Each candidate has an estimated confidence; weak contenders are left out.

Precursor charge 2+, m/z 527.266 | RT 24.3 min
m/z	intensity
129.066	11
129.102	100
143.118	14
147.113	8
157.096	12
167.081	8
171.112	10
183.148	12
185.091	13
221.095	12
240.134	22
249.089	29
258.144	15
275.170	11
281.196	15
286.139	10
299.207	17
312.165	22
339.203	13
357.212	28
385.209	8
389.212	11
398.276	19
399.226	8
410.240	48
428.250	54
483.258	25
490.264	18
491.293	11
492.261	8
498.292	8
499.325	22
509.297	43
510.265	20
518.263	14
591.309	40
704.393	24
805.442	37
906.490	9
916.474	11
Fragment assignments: 147.113 (y1 +K); 275.170 (y2 +Q); 389.212 (y3 +N); 490.264 (y4 +T); 591.309 (y5 +T); 704.393 (y6 +L); 805.442 (y7 +T); 906.490 (y8 +T); 249.089 (b2 +M(ox)T); 129.102 (y1-H2O); 258.144 (y2-NH3); 185.091 (b2-CH4SO); 286.139 (b3-CH4SO); 399.226 (b4-CH4SO); 221.095 (a2); 518.263 (p-H2O^2+)
Top candidate: M(ox)TTLTTNQK
Confidence: firm
PTMs: oxidation on M1
Elemental formula: C42H76N12O17S
Cleavage: one end was not made by the enzyme

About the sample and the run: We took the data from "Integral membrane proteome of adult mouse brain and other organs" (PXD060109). This sample is of Mus musculus origin. Conditions of this sample: genotype: wild type; material: heart; extract: integral membrane fraction (carbonate-extracted); time: adult. Enzyme used for proteolysis: trypsin.